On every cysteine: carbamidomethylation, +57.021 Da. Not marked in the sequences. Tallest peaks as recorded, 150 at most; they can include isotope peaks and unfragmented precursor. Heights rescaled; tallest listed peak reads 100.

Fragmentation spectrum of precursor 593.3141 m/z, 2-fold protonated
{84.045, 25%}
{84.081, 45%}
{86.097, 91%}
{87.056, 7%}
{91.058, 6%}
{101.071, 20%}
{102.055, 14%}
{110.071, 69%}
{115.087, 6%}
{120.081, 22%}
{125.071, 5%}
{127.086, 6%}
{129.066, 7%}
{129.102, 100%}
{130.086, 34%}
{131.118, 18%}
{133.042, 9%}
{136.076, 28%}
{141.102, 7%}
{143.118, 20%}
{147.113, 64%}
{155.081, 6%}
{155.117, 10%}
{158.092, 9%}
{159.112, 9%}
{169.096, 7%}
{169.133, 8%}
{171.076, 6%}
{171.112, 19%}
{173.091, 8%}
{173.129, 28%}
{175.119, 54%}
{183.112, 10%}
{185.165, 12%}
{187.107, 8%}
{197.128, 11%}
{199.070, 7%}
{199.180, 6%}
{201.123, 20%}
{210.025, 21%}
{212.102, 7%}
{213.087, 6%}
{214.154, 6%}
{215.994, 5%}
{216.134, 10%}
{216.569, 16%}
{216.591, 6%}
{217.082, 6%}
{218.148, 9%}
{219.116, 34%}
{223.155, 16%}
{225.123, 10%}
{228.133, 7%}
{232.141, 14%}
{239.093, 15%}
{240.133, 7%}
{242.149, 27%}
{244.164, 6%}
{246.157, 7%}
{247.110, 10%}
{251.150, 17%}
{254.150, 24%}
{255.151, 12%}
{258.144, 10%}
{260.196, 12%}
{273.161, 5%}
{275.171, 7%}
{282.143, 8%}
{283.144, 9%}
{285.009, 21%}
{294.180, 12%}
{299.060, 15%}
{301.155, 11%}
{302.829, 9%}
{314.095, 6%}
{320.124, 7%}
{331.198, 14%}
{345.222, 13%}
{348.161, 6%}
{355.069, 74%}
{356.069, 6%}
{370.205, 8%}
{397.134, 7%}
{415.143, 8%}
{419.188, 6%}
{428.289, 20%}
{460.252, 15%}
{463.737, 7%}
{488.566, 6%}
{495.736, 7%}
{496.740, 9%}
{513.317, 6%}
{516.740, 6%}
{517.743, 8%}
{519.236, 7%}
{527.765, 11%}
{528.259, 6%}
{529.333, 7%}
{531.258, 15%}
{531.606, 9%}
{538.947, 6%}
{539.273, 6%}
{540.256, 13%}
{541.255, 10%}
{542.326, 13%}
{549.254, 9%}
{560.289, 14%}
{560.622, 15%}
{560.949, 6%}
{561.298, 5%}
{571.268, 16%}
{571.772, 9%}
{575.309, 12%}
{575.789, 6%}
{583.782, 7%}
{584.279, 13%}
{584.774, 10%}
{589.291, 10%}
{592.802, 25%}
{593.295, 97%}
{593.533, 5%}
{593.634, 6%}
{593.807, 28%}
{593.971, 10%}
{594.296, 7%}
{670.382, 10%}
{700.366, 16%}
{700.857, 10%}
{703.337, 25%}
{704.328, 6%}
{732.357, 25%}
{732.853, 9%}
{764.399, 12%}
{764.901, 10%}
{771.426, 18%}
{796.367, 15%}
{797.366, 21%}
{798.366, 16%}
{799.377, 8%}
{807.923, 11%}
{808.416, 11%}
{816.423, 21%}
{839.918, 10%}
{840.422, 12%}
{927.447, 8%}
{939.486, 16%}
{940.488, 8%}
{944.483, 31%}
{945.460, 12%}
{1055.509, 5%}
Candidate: IQQLNEEVGR, 99%
Chemical formula: C49H84N16O18
Calculated monoisotopic mass: 1184.6149 Da
Explained intensity: 19%
From protein: Nucleoprotein TPR (Tpr, F6ZDS4)
Protein positions: 1442-1451
Species: Mus musculus
Order not shown by the fragments: I1-Q2, E7-V8
Peak labels: 84.045 is immonium E-H2O | 86.097 is immonium L/I | 87.056 is immonium N | 101.071 is immonium Q | 102.055 is immonium E | 158.092 is y1-NH3+ | 175.119 is y1+ | 214.154 is a2+ | 225.123 is b2-NH3+ | 232.141 is y2+ | 242.149 is b2+ | 370.205 is b3+ | 460.252 is y4+ | 463.737 is y8-H2O++ | 527.765 is y9-H2O++ | 528.259 is y9-NH3++ | 589.291 is y5+ | 703.337 is y6+ | 816.423 is y7+ | 927.447 is y8-NH3+ | 944.483 is y8+ | 1055.509 is y9-NH3+

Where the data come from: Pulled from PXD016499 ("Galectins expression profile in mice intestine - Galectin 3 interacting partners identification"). Sample species: Mus musculus. Enzyme used for proteolysis: trypsin. Ions fragmented via HCD.